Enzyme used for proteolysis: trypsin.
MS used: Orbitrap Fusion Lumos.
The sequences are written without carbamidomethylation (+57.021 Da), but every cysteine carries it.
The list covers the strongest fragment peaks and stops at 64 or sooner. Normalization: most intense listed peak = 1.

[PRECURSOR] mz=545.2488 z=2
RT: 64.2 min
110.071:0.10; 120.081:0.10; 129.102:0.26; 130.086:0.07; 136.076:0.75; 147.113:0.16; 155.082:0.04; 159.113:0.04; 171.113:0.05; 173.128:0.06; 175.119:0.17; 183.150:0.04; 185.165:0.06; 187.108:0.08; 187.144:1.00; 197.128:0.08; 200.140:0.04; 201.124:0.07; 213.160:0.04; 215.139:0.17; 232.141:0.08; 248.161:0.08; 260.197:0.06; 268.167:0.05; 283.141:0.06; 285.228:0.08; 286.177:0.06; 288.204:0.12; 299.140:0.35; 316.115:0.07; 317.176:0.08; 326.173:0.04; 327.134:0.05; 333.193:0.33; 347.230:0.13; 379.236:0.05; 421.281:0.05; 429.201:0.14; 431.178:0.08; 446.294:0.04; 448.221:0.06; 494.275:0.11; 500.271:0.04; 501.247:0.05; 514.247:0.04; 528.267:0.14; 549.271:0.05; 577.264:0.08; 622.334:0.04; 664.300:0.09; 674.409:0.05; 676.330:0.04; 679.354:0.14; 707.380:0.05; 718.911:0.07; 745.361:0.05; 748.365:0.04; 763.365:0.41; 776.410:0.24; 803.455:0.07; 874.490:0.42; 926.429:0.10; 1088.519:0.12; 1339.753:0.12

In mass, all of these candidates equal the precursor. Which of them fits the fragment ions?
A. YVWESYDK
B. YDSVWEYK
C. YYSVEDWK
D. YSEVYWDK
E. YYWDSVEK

C, sequence YYSVEDWK. Matched b and y ion counts: 2 for A, 2 for B, 8 for C, 3 for D and 4 for E.

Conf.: very high, 99%
Assigned peaks: [(129.102, "y1-H2O"), (130.086, "y1-NH3"), (136.076, "imm Y"), (147.113, "y1"), (299.140, "a2"), (327.134, "b2"), (333.193, "y2"), (431.178, "SVED internal"), (448.221, "y3"), (577.264, "y4"), (676.330, "y5"), (745.361, "y6-H2O"), (763.365, "y6"), (926.429, "y7")]
Apparently also in the isolation window: TIAEDLVVTK [z=2] - b2 215.139, y2 248.161, b3 286.177, y3 347.230, y6 674.409, y7 803.455, y8 874.490